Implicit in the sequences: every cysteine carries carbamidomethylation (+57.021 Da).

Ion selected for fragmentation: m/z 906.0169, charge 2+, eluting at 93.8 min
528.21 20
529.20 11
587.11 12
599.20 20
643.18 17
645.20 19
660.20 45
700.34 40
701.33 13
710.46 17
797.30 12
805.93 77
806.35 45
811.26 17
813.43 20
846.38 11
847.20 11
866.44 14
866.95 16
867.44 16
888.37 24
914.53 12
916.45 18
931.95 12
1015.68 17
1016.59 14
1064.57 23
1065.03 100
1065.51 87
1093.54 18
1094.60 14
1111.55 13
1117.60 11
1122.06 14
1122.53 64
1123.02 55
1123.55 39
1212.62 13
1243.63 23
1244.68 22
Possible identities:
- NAVGLIDLTTITAGPGAVK: probable
Theoretical neutral mass: 1810.0200 Da; Bonds covered: 6 of 18; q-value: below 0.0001; From protein: 3-oxo-tetronate kinase (HLI17_02350, A0A7Y2R0T5); Residues: 166-184; Order not fixed by the main ion series: N1-I6, D7-T9, G14-K19
Peak identities: 528.21 [y6]; 599.20 [y7]; 700.34 [y8]; 701.33 [y8 iso1]; 813.43 [y9]; 914.53 [y10]; 1093.54 [b11-H2O]; 1111.55 [b11]; 1212.62 [b12]; 1243.63 [y13]; 1244.68 [y13 iso1]

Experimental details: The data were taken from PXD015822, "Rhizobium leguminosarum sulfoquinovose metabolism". Biological source: Rhizobium cf. leguminosarum. Experimental condition: material: whole cell lysate; treatment: sulfoquinovose. The proteins had been digested by trypsin. Fragment spectra were generated by CID and measured on LTQ Orbitrap Elite. Fragments were measured at unit resolution, so match them within 0.5 m/z.